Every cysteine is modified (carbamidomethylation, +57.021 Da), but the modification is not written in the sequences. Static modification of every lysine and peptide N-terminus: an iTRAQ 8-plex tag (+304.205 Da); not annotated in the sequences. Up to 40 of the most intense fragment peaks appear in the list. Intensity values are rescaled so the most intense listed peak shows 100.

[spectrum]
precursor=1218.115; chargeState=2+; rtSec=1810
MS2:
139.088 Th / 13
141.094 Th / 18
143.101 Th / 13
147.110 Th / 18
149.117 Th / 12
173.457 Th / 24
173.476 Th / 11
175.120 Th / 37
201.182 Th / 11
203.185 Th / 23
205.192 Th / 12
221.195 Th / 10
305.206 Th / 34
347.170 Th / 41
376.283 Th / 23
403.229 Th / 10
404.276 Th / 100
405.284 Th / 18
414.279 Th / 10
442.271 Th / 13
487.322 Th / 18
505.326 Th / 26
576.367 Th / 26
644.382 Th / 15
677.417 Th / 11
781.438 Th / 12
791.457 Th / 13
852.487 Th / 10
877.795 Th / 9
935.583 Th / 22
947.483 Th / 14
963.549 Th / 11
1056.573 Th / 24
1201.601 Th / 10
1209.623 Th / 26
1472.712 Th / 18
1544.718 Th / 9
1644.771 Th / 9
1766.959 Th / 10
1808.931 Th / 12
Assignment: VTATNTAGSTSCQAHLQVER, 0.99
Modifications: only the fixed ones; Matched intensity: 47%; Backbone bonds with an ion: 10 of 19; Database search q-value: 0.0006; Residues the ladder does not order: T6-A7, G8-A14, L16-Q17, V18-E19
Peaks accounted for: 175.120 -> y1 | 403.229 -> y3 | 644.382 -> y5 | 781.438 -> y6 | 1472.712 -> y13 | 1644.771 -> y15 | 404.276 -> b1 | 505.326 -> b2 | 576.367 -> b3 | 677.417 -> b4 | 791.457 -> b5 | 963.549 -> b7 | 487.322 -> b2-H2O | 376.283 -> a1 | 1209.623 -> precursor-NH3++

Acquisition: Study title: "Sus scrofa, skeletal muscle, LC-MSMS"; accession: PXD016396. Species sampled: Sus scrofa domesticus. Recorded for this sample: run type: fraction series; strain: Duroc x Landrace x Large White crossbred; material: longissimus dorsi skeletal muscle; multiplexed diets: control (1.31% lysine), lysine deficiency (0.83% lysine), lysine rescue, pooled reference; fraction: 14. Proteolysis was carried out with trypsin. Instrument and fragmentation method: Orbitrap Fusion, HCD.